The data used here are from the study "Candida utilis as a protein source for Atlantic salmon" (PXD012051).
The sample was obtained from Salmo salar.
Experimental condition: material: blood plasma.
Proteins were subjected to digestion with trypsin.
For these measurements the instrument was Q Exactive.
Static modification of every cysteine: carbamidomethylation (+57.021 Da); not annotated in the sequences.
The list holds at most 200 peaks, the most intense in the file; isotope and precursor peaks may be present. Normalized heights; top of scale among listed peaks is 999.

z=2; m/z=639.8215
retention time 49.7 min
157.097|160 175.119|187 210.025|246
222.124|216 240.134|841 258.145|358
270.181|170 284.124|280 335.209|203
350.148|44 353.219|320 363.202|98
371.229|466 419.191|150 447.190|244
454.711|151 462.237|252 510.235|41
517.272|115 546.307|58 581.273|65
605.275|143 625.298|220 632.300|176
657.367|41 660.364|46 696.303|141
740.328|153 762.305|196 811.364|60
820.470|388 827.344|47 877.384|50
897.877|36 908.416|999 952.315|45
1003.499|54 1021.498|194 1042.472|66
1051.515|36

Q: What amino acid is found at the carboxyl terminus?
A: K, lysine.

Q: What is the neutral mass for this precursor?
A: The neutral mass is 1277.628 Da, from (m/z − 1.00728) × 2.

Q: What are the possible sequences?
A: EKLPADYWEK (0.99)

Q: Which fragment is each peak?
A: 240.134 b2-H2O, 258.145 b2, 284.124 PAD internal, 350.148 YW internal, 353.219 b3-H2O, 371.229 b3, 447.190 PADY internal, 454.711 y7(2+), 462.237 y3, 625.298 y4, 740.328 y5, 762.305 PADYWE internal, 811.364 y6, 908.416 y7, 1003.499 b8, 1021.498 y8

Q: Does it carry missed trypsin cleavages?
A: 1, namely after K2.

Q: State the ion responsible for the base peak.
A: The peak at m/z 908.416 is the ion y7, which here means the last 7 residues (PADYWEK), charge 1+.

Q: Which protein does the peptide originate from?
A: Class I histocompatibility antigen, F10 alpha chain isoform X1 (LOC106588377, A0A1S3PZX3), residues 78 to 87; it is shared, with other genes numbering 8.

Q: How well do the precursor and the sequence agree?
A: With a calculated m/z of 639.8219, the error comes to -0.6 ppm.